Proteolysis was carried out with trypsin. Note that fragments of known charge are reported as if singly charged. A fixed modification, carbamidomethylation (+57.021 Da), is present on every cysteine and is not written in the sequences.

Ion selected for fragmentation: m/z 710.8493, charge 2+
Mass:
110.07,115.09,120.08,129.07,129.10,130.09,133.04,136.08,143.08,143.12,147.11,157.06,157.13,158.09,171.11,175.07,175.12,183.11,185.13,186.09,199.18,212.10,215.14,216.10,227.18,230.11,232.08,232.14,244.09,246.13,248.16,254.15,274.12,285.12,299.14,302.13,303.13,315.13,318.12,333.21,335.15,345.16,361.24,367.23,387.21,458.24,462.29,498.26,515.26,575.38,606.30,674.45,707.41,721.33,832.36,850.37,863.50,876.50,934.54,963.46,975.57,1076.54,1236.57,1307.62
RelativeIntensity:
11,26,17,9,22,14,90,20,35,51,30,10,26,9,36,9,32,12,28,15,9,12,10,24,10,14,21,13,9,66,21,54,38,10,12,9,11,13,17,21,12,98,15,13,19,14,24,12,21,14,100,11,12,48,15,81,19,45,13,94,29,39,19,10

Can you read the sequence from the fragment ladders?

The precursor's neutral mass is 1419.684 Da, given m/z 710.8493 and charge 2+.

y ions in order from the C-terminus, measured from water plus a proton (19.018):
y1 175.12: +156.10 = R
y2 335.15: +160.03 = C(+57.02)
y? 606.30: +271.15 = a stretch that the mass alone does not identify
y? 721.33: +115.03 = D
y? 850.37: +129.04 = E
y? 963.46: +113.09 = L/I
y? 1076.54: +113.08 = L/I
y? 1236.57: +160.03 = C(+57.02)
y? 1307.62: +71.05 = A
Beyond the last y ion, up to the whole peptide (MH+): 113.07 = L/I

From a start of one proton (1.007), the b ions read from the N-terminal end:
b2 185.13: +184.12 = a gap that may be A + L/I (this step gives no order)
b3 345.16: +160.03 = C(+57.02)
b4 458.24: +113.08 = L/I

The steps fix LACLLED[271.15 Da]CR, where a mass stands for residues that they leave open. L stands for leucine or isoleucine, which have the same mass.

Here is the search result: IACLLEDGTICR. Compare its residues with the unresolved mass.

271.15: GTI, 271.153 by calculation
Peptide mass: 1419.685 Da (calculated).

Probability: 0.99
Assignments:
133.04  Imm-C(cam)
157.13  a(2)
158.09  y(1)-NH3
175.12  y(1)
185.13  b(2)
318.12  y(2)-NH3
335.15  y(2)
345.16  b(3)
387.21  int CLL
458.24  b(4)
606.30  y(5)
721.33  y(6)
832.36  y(7)-H2O
850.37  y(7)
963.46  y(8)
1076.54  y(9)
1236.57  y(10)
1307.62  y(11)